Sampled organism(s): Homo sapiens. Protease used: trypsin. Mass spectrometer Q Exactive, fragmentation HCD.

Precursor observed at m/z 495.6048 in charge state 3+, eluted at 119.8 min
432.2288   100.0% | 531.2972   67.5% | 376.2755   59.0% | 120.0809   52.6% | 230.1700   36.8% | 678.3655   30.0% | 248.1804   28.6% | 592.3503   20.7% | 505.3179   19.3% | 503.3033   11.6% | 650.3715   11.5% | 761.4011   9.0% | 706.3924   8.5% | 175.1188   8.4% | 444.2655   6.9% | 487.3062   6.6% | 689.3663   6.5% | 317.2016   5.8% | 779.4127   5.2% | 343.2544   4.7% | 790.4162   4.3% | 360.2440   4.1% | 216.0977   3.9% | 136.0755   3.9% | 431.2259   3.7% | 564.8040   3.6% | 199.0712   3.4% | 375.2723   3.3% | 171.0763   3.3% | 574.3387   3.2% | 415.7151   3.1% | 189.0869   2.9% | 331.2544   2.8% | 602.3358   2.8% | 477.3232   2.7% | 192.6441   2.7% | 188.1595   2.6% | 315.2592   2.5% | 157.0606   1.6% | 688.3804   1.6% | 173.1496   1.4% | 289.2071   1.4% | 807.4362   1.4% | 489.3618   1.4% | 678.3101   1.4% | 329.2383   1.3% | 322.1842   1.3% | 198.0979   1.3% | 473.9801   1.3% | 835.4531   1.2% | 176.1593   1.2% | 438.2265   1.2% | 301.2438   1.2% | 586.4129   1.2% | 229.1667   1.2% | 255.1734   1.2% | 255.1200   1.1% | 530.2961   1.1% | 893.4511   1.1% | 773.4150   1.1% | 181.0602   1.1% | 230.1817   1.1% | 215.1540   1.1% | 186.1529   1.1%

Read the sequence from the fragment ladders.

Neutral mass 1483.793 Da (precursor m/z 495.6048, 3+).

With water plus a proton (19.018) as the starting point, the y ladder from the C-terminus reads:
y1 376.2755: +357.2577 = K(+229.16)
y2 505.3179: +129.0424 = E
y3 592.3503: +87.0324 = S
y4 706.3924: +114.0421 = N
y5 807.4362: +101.0438 = T
The last y ion falls 677.36 short of MH+, which corresponds to residues not identified by this step

The b series goes from the N-terminus, and its starting value is a proton (1.007):
b1 317.2016: +316.1943 = S with the terminal +229.16
b2 432.2288: +115.0272 = D
b3 531.2972: +99.0684 = V
b4 678.3655: +147.0683 = F
b5 779.4127: +101.0472 = T
b6 893.4511: +114.0384 = N
Gap from the last b ion to MH+ - H2O: 573.34 = residues not identified by this step

Assigned peptide [TMT6plex]-SDVFTNSEK[TMT6plex], theoretical mass 1483.792 Da.

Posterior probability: 0.99
What each peak is: F immonium at 120.0809, internal TN at 216.0977, intact tag at 230.1700, a1 at 289.2071, b1 at 317.2016, y1 at 376.2755, b2 at 432.2288, y2-18 at 487.3062, a3 at 503.3033, y2 at 505.3179, b3 at 531.2972, y3-18 at 574.3387, y3 at 592.3503, a4 at 650.3715, b4 at 678.3655, y4-18 at 688.3804, y4-17 at 689.3663, y4 at 706.3924, b5-18 at 761.4011, b5 at 779.4127, y5-17 at 790.4162, y5 at 807.4362, b6 at 893.4511